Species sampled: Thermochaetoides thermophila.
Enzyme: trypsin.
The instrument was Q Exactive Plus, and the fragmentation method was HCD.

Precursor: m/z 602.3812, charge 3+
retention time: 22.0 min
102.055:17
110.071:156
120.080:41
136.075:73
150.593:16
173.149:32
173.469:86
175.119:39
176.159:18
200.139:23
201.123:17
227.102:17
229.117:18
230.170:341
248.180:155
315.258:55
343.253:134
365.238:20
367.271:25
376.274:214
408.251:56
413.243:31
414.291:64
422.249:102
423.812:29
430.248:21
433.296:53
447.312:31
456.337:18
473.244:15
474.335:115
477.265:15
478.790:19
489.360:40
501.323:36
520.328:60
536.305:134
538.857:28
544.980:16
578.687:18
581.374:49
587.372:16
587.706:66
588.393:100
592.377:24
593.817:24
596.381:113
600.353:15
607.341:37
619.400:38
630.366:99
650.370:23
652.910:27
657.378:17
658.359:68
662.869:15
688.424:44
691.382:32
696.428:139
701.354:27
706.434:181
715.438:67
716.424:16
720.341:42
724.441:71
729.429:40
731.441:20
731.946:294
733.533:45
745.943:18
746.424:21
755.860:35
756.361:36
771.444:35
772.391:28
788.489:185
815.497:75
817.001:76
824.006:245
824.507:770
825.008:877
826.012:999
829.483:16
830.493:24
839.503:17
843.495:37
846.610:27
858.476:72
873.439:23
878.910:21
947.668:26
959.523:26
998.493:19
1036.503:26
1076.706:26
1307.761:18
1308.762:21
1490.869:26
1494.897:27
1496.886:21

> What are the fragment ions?
ion	m/z
y1	376.274
y2	733.533
y2++	367.271
y3	846.610
y3++	423.812
y4	947.668
y4++	474.335
y5	1076.706
y5++	538.857
y6++	588.393
y7++	652.910
y8++	696.428
y9++	731.946
b1	343.253
b2	414.291
b3	501.323
b4	630.366
b5	729.429
b6	858.476
b7	959.523
b9++	715.438
b9-H2O++	706.434
a1	315.258
prec-H2O+++	596.381
E immonium	102.055
tag ion	230.170

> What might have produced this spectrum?
- (tmt)-LASEVETLK(tmt)K(tmt) (prob. 99%)

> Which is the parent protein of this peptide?
Coronin (CTHT_0070970, G0SFI7, Chaetomium thermophilum), residues 615 to 624.

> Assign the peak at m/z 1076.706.
What appears at m/z 1076.706 is y5, namely the last 5 residues (ETLKK), charge 1+.

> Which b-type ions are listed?
b1, b2, b3, b4, b5, b6, b7 and b9.